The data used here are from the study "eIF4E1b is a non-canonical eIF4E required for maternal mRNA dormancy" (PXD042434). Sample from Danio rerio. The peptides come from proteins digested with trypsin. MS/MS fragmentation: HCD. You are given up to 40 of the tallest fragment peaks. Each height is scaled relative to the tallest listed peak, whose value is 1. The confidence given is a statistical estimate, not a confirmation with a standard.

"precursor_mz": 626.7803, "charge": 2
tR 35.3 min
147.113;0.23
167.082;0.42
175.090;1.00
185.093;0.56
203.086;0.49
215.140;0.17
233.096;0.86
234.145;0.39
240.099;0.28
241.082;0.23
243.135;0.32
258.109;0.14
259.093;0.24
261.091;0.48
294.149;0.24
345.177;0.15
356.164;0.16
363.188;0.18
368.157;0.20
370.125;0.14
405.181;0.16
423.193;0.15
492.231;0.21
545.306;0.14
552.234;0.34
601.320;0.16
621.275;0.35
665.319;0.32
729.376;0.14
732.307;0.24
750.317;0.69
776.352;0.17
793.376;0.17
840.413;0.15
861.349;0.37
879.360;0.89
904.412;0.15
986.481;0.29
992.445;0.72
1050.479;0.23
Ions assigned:
y(1) +K	147.113
y(2) +M[+15.9949]	294.149
y(3) +E	423.193
y(4) +E	552.234
y(5) +L	665.319
y(6) +Q	793.376
y(8) +EQ	1050.479
b(2) +AM	203.086
y(3)-H2O	405.181
y(5)-CH4SO	601.320
y(6)-CH4SO	729.376
y(6)-NH3	776.352
y(7)-NH3	904.412
y(8)-CH4SO	986.481
a(2)	175.090
Rank 1: AMEQQLEEM[+15.9949]K
Certainty: 99%
Not ruled out: none found
Modified residues: oxidation on M9
Molecular formula: C50H85N13O20S2
Intensity explained: 33%
Backbone bonds with an ion: 7 of 9
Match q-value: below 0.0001
Protein: Myosin-9 isoform X1 (myh9b, A0AC58J082)
Species: Danio rerio
Measured neutral mass: 1251.546 Da
Order not fixed by the main ion series: A1-M2, E3-Q4
Looks chimeric with: EMLEEEEESK (2+, m/z 626.77): y(2) 234.145, b(2) 261.091, y(3) 363.188, y(4) 492.231, y(5) 621.275, y(6) 750.317, y(7) 879.360, y(8) 992.445